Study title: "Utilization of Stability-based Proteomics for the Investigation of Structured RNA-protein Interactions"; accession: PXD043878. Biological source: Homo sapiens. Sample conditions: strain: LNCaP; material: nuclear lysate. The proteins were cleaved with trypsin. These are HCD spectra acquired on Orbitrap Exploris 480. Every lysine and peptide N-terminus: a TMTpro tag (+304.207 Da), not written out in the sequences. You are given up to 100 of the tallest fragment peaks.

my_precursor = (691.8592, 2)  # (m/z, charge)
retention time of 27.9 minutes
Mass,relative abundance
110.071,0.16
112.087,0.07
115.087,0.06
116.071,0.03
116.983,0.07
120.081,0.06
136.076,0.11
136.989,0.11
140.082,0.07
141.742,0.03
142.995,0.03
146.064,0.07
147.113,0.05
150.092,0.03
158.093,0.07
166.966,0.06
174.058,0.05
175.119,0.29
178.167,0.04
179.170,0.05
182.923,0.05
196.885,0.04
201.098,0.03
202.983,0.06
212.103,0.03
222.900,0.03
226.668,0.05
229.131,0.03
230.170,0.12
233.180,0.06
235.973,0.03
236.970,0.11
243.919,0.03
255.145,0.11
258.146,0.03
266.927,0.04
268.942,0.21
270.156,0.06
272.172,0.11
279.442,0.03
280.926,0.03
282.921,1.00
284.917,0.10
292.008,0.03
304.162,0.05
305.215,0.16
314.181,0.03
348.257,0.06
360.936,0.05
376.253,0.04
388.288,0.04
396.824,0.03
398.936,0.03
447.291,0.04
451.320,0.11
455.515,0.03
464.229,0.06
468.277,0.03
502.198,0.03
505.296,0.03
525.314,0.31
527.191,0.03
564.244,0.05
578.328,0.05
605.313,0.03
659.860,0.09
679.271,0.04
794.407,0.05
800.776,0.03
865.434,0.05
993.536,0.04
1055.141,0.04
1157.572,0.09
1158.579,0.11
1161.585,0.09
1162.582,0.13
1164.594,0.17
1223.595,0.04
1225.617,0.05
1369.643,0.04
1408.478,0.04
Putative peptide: AAMTDAM(+15.99)VPR [probable]
Mods: oxidation on M7
Calculated monoisotopic mass: 1381.7018 Da
Mass error: +1.4 ppm
Share of listed intensity explained: 24%
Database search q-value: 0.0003
Source protein: Ankycorbin (RAI14, Q9P0K7)
Location: 777-786
Residues the ladder does not order: T4-D5, M7-V8
Labelled peaks:
112.087  imm. R-NH3
158.093  y1-NH3
175.119  y1
255.145  y2-NH3
272.172  y2
305.215  whole tag
348.257  a1
376.253  b1
447.291  b2
525.314  y5-CH4SO
578.328  b3
659.860  precursor-CH4SO(2+)
794.407  b5
865.434  b6